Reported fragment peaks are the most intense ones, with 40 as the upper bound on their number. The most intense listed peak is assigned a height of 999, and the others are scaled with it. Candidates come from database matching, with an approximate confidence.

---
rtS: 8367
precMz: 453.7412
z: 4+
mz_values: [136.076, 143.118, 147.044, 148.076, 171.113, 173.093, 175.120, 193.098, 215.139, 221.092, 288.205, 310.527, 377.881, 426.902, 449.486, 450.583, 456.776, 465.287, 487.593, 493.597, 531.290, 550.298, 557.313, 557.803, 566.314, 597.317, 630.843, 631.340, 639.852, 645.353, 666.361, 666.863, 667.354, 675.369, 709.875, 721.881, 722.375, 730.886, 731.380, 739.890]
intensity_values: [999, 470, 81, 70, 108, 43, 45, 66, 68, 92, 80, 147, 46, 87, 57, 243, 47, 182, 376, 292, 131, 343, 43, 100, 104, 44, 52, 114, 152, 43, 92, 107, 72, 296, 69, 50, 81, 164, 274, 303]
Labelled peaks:
* 175.120 = y1
* 288.205 = y2
* 465.287 = y7++
* 310.527 = y7+++
* 566.314 = y9++
* 377.881 = y9+++
* 639.852 = y10++
* 426.902 = y10+++
* 675.369 = y11++
* 450.583 = y11+++
* 739.890 = y12++
* 493.597 = y12+++
* 531.290 = y13+++
* 550.298 = y14+++
* 221.092 = b2
* 456.776 = y7-NH3++
* 557.313 = y9-H2O++
* 557.803 = y9-NH3++
* 630.843 = y10-H2O++
* 631.340 = y10-NH3++
* 666.361 = y11-H2O++
* 666.863 = y11-NH3++
* 730.886 = y12-H2O++
* 731.380 = y12-NH3++
* 193.098 = a2
* 449.486 = parent-NH3++++
* 143.118 = internal GI-CO
* 171.113 = internal GI
* 136.076 = imm Y
First choice: YGIEAFSDSLRRELR, probability 99%
Mods: none
Error: +1.7 ppm
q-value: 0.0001
Species: Mus musculus
Observed mass: 1810.936 Da

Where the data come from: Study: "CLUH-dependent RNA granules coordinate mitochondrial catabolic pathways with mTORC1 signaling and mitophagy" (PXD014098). The material is from Mus musculus. Experimental condition: material: primary hepatocytes; genotype: liver-specific Cluh knockout. Proteolysis was carried out with trypsin. Spectra were recorded on Q Exactive using HCD fragmentation.